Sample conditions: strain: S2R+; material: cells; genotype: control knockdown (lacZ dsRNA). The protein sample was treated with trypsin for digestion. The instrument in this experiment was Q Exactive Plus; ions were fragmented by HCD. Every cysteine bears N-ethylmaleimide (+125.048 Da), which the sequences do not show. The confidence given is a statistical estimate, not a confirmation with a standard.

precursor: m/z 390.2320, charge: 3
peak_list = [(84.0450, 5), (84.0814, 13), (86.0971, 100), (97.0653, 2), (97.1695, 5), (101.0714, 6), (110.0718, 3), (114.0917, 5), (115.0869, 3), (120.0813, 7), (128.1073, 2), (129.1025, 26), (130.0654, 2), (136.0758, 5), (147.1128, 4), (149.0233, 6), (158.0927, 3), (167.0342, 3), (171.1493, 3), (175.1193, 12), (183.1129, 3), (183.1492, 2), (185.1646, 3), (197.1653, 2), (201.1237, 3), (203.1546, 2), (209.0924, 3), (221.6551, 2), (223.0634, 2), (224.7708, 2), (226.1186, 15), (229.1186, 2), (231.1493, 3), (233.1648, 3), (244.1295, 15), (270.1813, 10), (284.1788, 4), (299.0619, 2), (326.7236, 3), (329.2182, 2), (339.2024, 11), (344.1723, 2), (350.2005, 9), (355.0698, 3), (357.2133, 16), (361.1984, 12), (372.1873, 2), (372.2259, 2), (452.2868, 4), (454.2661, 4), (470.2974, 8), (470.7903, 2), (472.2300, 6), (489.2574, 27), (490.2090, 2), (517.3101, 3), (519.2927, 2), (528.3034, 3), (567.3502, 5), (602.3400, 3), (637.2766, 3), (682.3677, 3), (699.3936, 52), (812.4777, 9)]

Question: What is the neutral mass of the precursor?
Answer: Subtract 1.00728 from the m/z and multiply the result by 3: 1167.674 Da.

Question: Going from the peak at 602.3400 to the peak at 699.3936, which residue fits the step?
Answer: The gap is 97.0536, which matches proline (P), residue mass 97.0528.

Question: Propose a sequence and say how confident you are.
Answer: LDKIPLQWR 99%

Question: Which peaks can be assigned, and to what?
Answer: 175.1193: y(1), 361.1984: y(2), 489.2574: y(3), 602.3400: y(4), 699.3936: y(5), 350.2005: y(5)++, 812.4777: y(6), 470.7903: y(7)++, 528.3034: y(8)++, 229.1186: b(2), 357.2133: b(3), 470.2974: b(4), 567.3502: b(5), 284.1788: b(5)++, 158.0927: y(1)-NH3, 344.1723: y(2)-NH3, 472.2300: y(3)-NH3, 682.3677: y(5)-NH3, 519.2927: y(8)-H2O++, 339.2024: b(3)-H2O, 452.2868: b(4)-H2O, 201.1237: a(2), 329.2182: a(3), 244.1295: internal DK, 454.2661: internal DKIP, 84.0450: immonium Q-NH3, 84.0814: immonium K-NH3, 86.0971: immonium L/I, 101.0714: immonium Q

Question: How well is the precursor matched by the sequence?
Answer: m/z (calc) = 390.2328; error = -1.9 ppm.